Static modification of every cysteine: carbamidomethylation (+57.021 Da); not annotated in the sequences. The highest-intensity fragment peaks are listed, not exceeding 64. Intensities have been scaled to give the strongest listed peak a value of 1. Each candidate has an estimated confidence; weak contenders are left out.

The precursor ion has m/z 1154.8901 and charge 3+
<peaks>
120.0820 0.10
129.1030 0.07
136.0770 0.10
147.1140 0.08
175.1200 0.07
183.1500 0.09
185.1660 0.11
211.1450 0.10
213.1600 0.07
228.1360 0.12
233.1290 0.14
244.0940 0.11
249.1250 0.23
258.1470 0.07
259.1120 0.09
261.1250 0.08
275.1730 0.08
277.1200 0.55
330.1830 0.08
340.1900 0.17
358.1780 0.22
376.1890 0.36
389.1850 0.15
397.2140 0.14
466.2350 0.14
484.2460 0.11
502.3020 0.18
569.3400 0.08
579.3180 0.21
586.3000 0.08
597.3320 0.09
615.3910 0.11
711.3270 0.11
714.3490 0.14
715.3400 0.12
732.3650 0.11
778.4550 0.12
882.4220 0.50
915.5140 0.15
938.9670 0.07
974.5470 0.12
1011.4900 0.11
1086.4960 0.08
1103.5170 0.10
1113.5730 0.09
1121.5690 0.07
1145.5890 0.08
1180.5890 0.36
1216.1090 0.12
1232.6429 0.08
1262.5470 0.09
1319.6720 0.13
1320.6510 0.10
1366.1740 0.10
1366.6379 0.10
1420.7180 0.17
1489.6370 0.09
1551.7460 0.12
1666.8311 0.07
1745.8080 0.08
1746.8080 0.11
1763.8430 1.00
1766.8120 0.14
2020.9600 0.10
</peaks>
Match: EFVLNEGGGEAPLEGSIPDMTSSTEHYINLQK [99%]
Elemental formula: C150H232N38O54S
Mass error: +5.4 ppm
Intensity explained: 78%
Backbone bonds with an ion: 19 of 31
Observed mass: 3461.648 Da
Residues whose order the peaks leave open: E1-F2, L4-E6, G7-E10, P12-E14, G15-S16, P18-D19, T24-E25, N29-L30
Marked peaks:
<peaks>
120.0820 0.10 [F immonium]
129.1030 0.07 [y1-18]
136.0770 0.10 [Y immonium]
147.1140 0.08 [y1]
175.1200 0.07 [none]
183.1500 0.09 [int(PL-28)]
185.1660 0.11 [int(VL-28)]
211.1450 0.10 [int(PL)]
213.1600 0.07 [int(VL)]
228.1360 0.12 [int(LN)]
233.1290 0.14 [none]
244.0940 0.11 [int(NE)]
249.1250 0.23 [a2]
258.1470 0.07 [y2-17]
259.1120 0.09 [b2-18]
261.1250 0.08 [none]
275.1730 0.08 [y2]
277.1200 0.55 [b2]
330.1830 0.08 [none]
340.1900 0.17 [int(PLE)]
358.1780 0.22 [b3-18]
376.1890 0.36 [b3]
389.1850 0.15 [none]
397.2140 0.14 [int(PLEG)]
466.2350 0.14 [none]
484.2460 0.11 [int(PLEGS)]
502.3020 0.18 [y4]
569.3400 0.08 [none]
579.3180 0.21 [none]
586.3000 0.08 [b5-17]
597.3320 0.09 [int(PLEGSI)]
615.3910 0.11 [y5]
711.3270 0.11 [none]
714.3490 0.14 [b6-18]
715.3400 0.12 [b6-17]
732.3650 0.11 [b6]
778.4550 0.12 [y6]
882.4220 0.50 [y15^2]
915.5140 0.15 [y7]
938.9670 0.07 [y16^2]
974.5470 0.12 [none]
1011.4900 0.11 [none]
1086.4960 0.08 [b11-17]
1103.5170 0.10 [b11]
1113.5730 0.09 [none]
1121.5690 0.07 [none]
1145.5890 0.08 [y9]
1180.5890 0.36 [y21^2]
1216.1090 0.12 [y22^2]
1232.6429 0.08 [y10]
1262.5470 0.09 [none]
1319.6720 0.13 [y11]
1320.6510 0.10 [none]
1366.1740 0.10 [y26^2]
1366.6379 0.10 [none]
1420.7180 0.17 [y12]
1489.6370 0.09 [none]
1551.7460 0.12 [y13]
1666.8311 0.07 [none]
1745.8080 0.08 [y15-18]
1746.8080 0.11 [y15-17]
1763.8430 1.00 [y15]
1766.8120 0.14 [none]
2020.9600 0.10 [y18]
</peaks>

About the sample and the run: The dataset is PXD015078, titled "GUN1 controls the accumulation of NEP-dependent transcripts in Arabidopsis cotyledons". The sample was obtained from Arabidopsis thaliana. Experimental condition: strain: Col-0; genotype: wild type; material: seedlings (cotyledons); treatment: lincomycin; time: 6 days after sowing; extract: soluble protein fraction. The proteins had been digested by trypsin. Instrument for these spectra: Q Exactive.